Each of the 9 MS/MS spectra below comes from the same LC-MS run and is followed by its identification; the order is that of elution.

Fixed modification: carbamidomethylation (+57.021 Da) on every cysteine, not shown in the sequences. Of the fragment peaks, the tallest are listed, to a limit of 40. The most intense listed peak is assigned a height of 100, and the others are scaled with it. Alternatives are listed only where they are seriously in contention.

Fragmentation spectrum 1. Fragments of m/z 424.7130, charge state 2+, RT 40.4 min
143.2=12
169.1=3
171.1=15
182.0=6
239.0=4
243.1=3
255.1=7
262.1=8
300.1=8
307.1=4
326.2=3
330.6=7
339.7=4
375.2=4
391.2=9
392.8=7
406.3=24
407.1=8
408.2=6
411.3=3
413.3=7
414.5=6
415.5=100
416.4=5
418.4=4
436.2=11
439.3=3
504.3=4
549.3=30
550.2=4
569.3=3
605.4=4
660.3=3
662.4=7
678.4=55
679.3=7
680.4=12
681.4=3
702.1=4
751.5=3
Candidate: GLELECK 0.99
Molecular formula: C35H61N9O13S | Precursor mass error: +0.6 ppm | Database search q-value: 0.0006 | Observed mass: 847.411 Da | Order not fixed by the main ion series: G1-L2, C6-K7
Ion assignments:
143.2=12 [a2]
169.1=3 [?]
171.1=15 [b2]
182.0=6 [?]
239.0=4 [?]
243.1=3 [?]
255.1=7 [?]
262.1=8 [?]
300.1=8 [b3]
307.1=4 [y2]
326.2=3 [?]
330.6=7 [?]
339.7=4 [y5++]
375.2=4 [?]
391.2=9 [?]
392.8=7 [?]
406.3=24 [?]
407.1=8 [?]
408.2=6 [?]
411.3=3 [?]
413.3=7 [b4]
414.5=6 [?]
415.5=100 [parent-H2O++]
416.4=5 [?]
418.4=4 [?]
436.2=11 [y3]
439.3=3 [?]
504.3=4 [?]
549.3=30 [y4]
550.2=4 [y4 13C]
569.3=3 [?]
605.4=4 [?]
660.3=3 [y5-H2O]
662.4=7 [?]
678.4=55 [y5]
679.3=7 [y5 13C]
680.4=12 [?]
681.4=3 [?]
702.1=4 [?]
751.5=3 [?]

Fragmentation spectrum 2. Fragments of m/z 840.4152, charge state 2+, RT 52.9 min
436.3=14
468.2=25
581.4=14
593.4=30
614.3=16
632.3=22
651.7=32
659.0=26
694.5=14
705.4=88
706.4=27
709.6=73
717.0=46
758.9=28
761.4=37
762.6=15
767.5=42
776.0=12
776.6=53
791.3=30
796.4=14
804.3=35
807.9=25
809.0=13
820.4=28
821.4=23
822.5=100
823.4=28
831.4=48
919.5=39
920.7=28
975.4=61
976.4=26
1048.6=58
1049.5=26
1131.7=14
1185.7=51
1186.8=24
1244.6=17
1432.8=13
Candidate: VYTMHEVDRLGMTK 0.99
Molecular formula: C72H118N20O22S2 | Precursor mass error: -0.7 ppm | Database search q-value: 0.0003 | Observed mass: 1678.816 Da | Order not fixed by the main ion series: R9-L10, G11-M12
Ion assignments:
436.3=14 [y4]
468.2=25 [?]
581.4=14 [?]
593.4=30 [y10++]
614.3=16 [b5-H2O]
632.3=22 [b5]
651.7=32 [?]
659.0=26 [y11++]
694.5=14 [?]
705.4=88 [y6]
706.4=27 [y6 13C]
709.6=73 [y12++]
717.0=46 [b12++]
758.9=28 [?]
761.4=37 [b6]
762.6=15 [b6 13C]
767.5=42 [b13++]
776.0=12 [?]
776.6=53 [?]
791.3=30 [y13++]
796.4=14 [?]
804.3=35 [?]
807.9=25 [?]
809.0=13 [?]
820.4=28 [y7]
821.4=23 [?]
822.5=100 [?]
823.4=28 [?]
831.4=48 [parent-H2O++]
919.5=39 [y8]
920.7=28 [y8 13C]
975.4=61 [b8]
976.4=26 [b8 13C]
1048.6=58 [y9]
1049.5=26 [y9 13C]
1131.7=14 [?]
1185.7=51 [y10]
1186.8=24 [y10 13C]
1244.6=17 [b10]
1432.8=13 [b12]

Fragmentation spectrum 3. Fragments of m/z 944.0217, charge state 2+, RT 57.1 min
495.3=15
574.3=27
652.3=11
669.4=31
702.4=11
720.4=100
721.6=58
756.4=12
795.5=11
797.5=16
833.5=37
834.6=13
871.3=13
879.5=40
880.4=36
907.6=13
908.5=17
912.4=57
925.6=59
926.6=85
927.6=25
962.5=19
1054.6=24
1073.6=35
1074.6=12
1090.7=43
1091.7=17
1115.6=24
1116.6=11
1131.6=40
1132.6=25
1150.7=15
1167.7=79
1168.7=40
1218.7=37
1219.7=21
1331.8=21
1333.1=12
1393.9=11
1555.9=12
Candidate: GQIEQLKQELPQYGKK 0.99
Molecular formula: C84H139N23O26 | Precursor mass error: +1.4 ppm | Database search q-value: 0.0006 | Observed mass: 1886.029 Da | Order not fixed by the main ion series: G1-Q5, P11-Q12, G14-K15
Ion assignments:
495.3=15 [y4]
574.3=27 [?]
652.3=11 [b6-NH3]
669.4=31 [b6]
702.4=11 [y6-H2O]
720.4=100 [y6]
721.6=58 [?]
756.4=12 [?]
795.5=11 [?]
797.5=16 [b7]
833.5=37 [y7]
834.6=13 [y7 13C]
871.3=13 [b15++]
879.5=40 [?]
880.4=36 [?]
907.6=13 [b8-H2O]
908.5=17 [b8-NH3]
912.4=57 [?]
925.6=59 [b8]
926.6=85 [?]
927.6=25 [?]
962.5=19 [y8]
1054.6=24 [b9]
1073.6=35 [y9-NH3]
1074.6=12 [y9-NH3 13C]
1090.7=43 [y9]
1091.7=17 [y9 13C]
1115.6=24 [?]
1116.6=11 [?]
1131.6=40 [?]
1132.6=25 [?]
1150.7=15 [b10-NH3]
1167.7=79 [b10]
1168.7=40 [b10 13C]
1218.7=37 [y10]
1219.7=21 [y10 13C]
1331.8=21 [y11]
1333.1=12 [?]
1393.9=11 [?]
1555.9=12 [b13]

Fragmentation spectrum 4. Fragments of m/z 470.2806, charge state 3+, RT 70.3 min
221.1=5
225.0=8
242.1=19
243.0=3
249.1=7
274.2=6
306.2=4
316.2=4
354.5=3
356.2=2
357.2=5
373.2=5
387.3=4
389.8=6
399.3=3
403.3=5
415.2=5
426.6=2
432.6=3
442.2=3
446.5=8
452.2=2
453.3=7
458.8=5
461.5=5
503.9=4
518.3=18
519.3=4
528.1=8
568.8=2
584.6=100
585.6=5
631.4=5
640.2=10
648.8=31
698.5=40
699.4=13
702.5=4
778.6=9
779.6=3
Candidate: IQLRPVAIDEVR 0.99
Molecular formula: C62H109N19O18 | Precursor mass error: +0.1 ppm | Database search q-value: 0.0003 | Observed mass: 1407.820 Da | Order not fixed by the main ion series: L3-V6, V11-R12
Ion assignments:
221.1=5 [?]
225.0=8 [?]
242.1=19 [b2]
243.0=3 [?]
249.1=7 [?]
274.2=6 [y2]
306.2=4 [?]
316.2=4 [y5++]
354.5=3 [?]
356.2=2 [?]
357.2=5 [?]
373.2=5 [?]
387.3=4 [?]
389.8=6 [b7++]
399.3=3 [?]
403.3=5 [y3]
415.2=5 [?]
426.6=2 [?]
432.6=3 [?]
442.2=3 [?]
446.5=8 [b8++]
452.2=2 [?]
453.3=7 [?]
458.8=5 [?]
461.5=5 [?]
503.9=4 [b9++]
518.3=18 [y4]
519.3=4 [y4 13C]
528.1=8 [?]
568.8=2 [?]
584.6=100 [y10++]
585.6=5 [?]
631.4=5 [y5]
640.2=10 [y11-NH3++]
648.8=31 [y11++]
698.5=40 [?]
699.4=13 [?]
702.5=4 [y6]
778.6=9 [b7]
779.6=3 [b7 13C]

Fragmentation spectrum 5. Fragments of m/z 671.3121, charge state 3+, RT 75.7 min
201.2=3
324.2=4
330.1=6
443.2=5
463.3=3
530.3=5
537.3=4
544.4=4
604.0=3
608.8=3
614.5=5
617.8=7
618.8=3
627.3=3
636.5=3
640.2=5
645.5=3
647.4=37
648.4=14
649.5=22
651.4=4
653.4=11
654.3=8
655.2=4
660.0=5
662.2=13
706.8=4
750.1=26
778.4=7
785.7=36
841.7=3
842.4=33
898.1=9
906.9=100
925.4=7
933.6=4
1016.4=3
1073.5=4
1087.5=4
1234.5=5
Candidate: AEELASEHGYFMPQQFK 0.99
Molecular formula: C91H130N22O28S | Precursor mass error: -0.0 ppm | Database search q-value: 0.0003 | Observed mass: 2010.914 Da | Order not fixed by the main ion series: A1-E2, S6-Y10, P13-F16
Ion assignments:
201.2=3 [b2]
324.2=4 [y5++]
330.1=6 [b3]
443.2=5 [b4]
463.3=3 [?]
530.3=5 [?]
537.3=4 [?]
544.4=4 [b10++]
604.0=3 [?]
608.8=3 [b11-H2O++]
614.5=5 [?]
617.8=7 [b11++]
618.8=3 [?]
627.3=3 [?]
636.5=3 [?]
640.2=5 [?]
645.5=3 [?]
647.4=37 [y5]
648.4=14 [y5 13C]
649.5=22 [?]
651.4=4 [?]
653.4=11 [?]
654.3=8 [?]
655.2=4 [?]
660.0=5 [?]
662.2=13 [?]
706.8=4 [?]
750.1=26 [y12++]
778.4=7 [y6]
785.7=36 [y13++]
841.7=3 [?]
842.4=33 [y14++]
898.1=9 [y15-NH3++]
906.9=100 [y15++]
925.4=7 [y7]
933.6=4 [b16++]
1016.4=3 [?]
1073.5=4 [?]
1087.5=4 [b10]
1234.5=5 [b11]

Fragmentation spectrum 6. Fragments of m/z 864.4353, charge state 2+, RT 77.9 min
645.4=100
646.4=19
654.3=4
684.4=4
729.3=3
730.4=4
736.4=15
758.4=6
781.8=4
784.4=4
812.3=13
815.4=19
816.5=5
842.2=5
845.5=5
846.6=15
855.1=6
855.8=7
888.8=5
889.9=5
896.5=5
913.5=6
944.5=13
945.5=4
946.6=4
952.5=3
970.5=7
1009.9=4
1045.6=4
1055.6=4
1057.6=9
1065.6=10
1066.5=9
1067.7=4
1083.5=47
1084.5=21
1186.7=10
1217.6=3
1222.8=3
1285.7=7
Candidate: DGGNVVELEGIPGSSAAR 0.90
Molecular formula: C71H118N22O28 | Precursor mass error: +4.3 ppm | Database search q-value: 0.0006 | Observed mass: 1726.856 Da | Order not fixed by the main ion series: D1-V5, P12-R18
Ion assignments:
645.4=100 [y7]
646.4=19 [y7 13C]
654.3=4 [b7-NH3]
684.4=4 [?]
729.3=3 [?]
730.4=4 [?]
736.4=15 [?]
758.4=6 [y8]
781.8=4 [?]
784.4=4 [b8]
812.3=13 [?]
815.4=19 [y9]
816.5=5 [y9 13C]
842.2=5 [?]
845.5=5 [?]
846.6=15 [?]
855.1=6 [?]
855.8=7 [?]
888.8=5 [?]
889.9=5 [?]
896.5=5 [b9-NH3]
913.5=6 [b9]
944.5=13 [y10]
945.5=4 [y10 13C]
946.6=4 [?]
952.5=3 [b10-H2O]
970.5=7 [b10]
1009.9=4 [?]
1045.6=4 [?]
1055.6=4 [a11]
1057.6=9 [y11]
1065.6=10 [b11-H2O]
1066.5=9 [?]
1067.7=4 [?]
1083.5=47 [b11]
1084.5=21 [b11 13C]
1186.7=10 [y12]
1217.6=3 [?]
1222.8=3 [?]
1285.7=7 [y13]

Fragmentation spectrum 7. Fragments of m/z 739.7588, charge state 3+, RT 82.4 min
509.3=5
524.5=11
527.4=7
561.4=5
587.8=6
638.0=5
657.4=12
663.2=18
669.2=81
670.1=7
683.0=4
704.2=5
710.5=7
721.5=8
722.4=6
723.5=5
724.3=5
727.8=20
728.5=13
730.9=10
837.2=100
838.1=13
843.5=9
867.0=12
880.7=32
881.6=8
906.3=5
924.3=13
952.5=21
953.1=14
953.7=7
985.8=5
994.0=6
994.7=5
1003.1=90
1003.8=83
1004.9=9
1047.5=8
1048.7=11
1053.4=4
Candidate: IVTGSSPVTTQVPHAVGIALAAK 0.90
Molecular formula: C99H169N27O30 | Precursor mass error: +0.8 ppm | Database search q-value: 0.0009 | Observed mass: 2216.255 Da | Order not fixed by the main ion series: I1-V2, P7-T10, Q11-V12, P13-K23
Ion assignments:
509.3=5 [?]
524.5=11 [y11++]
527.4=7 [?]
561.4=5 [?]
587.8=6 [?]
638.0=5 [y13++]
657.4=12 [?]
663.2=18 [?]
669.2=81 [y21+++]
670.1=7 [?]
683.0=4 [?]
704.2=5 [?]
710.5=7 [?]
721.5=8 [?]
722.4=6 [?]
723.5=5 [?]
724.3=5 [?]
727.8=20 [?]
728.5=13 [?]
730.9=10 [?]
837.2=100 [y17++]
838.1=13 [?]
843.5=9 [?]
867.0=12 [?]
880.7=32 [y18++]
881.6=8 [?]
906.3=5 [?]
924.3=13 [y19++]
952.5=21 [y20++]
953.1=14 [?]
953.7=7 [?]
985.8=5 [?]
994.0=6 [?]
994.7=5 [?]
1003.1=90 [y21++]
1003.8=83 [?]
1004.9=9 [?]
1047.5=8 [y11]
1048.7=11 [?]
1053.4=4 [?]

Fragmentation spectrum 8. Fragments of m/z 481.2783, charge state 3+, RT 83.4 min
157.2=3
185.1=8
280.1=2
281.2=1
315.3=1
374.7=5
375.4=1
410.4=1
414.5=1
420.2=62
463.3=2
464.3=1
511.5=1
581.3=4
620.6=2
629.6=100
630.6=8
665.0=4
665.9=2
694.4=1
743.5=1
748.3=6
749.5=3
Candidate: IAPTVVIPFGHYK 0.90
Molecular formula: C71H108N16O16 | Precursor mass error: +0.1 ppm | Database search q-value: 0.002 | Observed mass: 1440.813 Da | Order not fixed by the main ion series: P3-V6, P8-K13
Ion assignments:
157.2=3 [a2]
185.1=8 [b2]
280.1=2 [?]
281.2=1 [?]
315.3=1 [?]
374.7=5 [y6++]
375.4=1 [?]
410.4=1 [?]
414.5=1 [?]
420.2=62 [y11+++]
463.3=2 [?]
464.3=1 [?]
511.5=1 [?]
581.3=4 [b6]
620.6=2 [?]
629.6=100 [y11++]
630.6=8 [?]
665.0=4 [y12++]
665.9=2 [?]
694.4=1 [b7]
743.5=1 [?]
748.3=6 [y6]
749.5=3 [y6 13C]

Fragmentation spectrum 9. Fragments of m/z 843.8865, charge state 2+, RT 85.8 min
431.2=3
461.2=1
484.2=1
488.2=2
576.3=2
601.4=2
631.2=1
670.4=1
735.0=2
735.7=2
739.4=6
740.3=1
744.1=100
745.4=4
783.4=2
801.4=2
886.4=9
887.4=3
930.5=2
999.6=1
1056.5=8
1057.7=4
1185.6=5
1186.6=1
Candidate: EAPGFEGLFYDEANK 0.99
Molecular formula: C77H107N17O26 | Precursor mass error: +0.7 ppm | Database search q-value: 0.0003 | Observed mass: 1685.758 Da | Order not fixed by the main ion series: E1-A2, P3-F5, G7-L8, E12-K15
Ion assignments:
431.2=3 [?]
461.2=1 [y4]
484.2=1 [b5-H2O]
488.2=2 [?]
576.3=2 [y5]
601.4=2 [?]
631.2=1 [b6]
670.4=1 [?]
735.0=2 [?]
735.7=2 [?]
739.4=6 [y6]
740.3=1 [y6 13C]
744.1=100 [y13++]
745.4=4 [?]
783.4=2 [b8-H2O]
801.4=2 [b8]
886.4=9 [y7]
887.4=3 [y7 13C]
930.5=2 [b9-H2O]
999.6=1 [?]
1056.5=8 [y9]
1057.7=4 [y9 13C]
1185.6=5 [y10]
1186.6=1 [y10 13C]

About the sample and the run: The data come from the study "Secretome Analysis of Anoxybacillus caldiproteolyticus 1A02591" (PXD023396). The sample material stems from Thermaerobacillus caldiproteolyticus. enzyme=trypsin. Spectra were recorded on LTQ Orbitrap Elite using CID fragmentation. Fragment masses are of low resolution, good to about 0.5 m/z.